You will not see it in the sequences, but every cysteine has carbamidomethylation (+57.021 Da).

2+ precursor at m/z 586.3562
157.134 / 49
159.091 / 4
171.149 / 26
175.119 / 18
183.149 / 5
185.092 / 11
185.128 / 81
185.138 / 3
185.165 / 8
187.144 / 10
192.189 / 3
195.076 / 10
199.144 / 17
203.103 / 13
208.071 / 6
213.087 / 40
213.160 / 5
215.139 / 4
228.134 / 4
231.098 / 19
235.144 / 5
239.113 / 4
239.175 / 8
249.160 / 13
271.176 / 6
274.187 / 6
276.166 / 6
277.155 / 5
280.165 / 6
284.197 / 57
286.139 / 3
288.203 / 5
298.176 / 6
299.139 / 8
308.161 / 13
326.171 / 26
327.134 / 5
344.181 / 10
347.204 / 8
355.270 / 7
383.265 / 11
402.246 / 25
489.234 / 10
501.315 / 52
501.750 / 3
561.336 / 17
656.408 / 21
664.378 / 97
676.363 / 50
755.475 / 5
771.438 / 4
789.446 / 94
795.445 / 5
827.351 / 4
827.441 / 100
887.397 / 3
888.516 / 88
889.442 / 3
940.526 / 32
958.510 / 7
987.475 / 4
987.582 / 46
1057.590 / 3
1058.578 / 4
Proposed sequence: ALVVIDK(+86.04)ATR (good, 90%)
Elemental formula: C52H94N14O16; Precursor mass error: +0.5 ppm; Precursor neutral mass: 1170.698 Da
Explained peaks: y6 (789.45); y7 (888.52); b2 (185.13); b3 (284.20); y5 (676.36); a2 (157.13); y8 (987.58); int. VV-CO (171.15); y1 (175.12); y4 (561.34); int. VV (199.14); b4 (383.27); y3 (347.20); int. LV-CO (185.17); a4 (355.27); y2 (276.17); int. LV (213.16); y6-H2O (771.44)

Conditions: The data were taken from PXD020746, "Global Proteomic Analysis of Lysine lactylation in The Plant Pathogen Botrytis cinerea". Sample details: organism: Botrytis cinerea; strain: B05.10; material: mycelium; genotype: wild type; medium: YEPD; extract: anti-lactyllysine enriched tryptic peptides. Protease for the digest: trypsin. The spectra come from Q Exactive HF, and fragmentation was by HCD.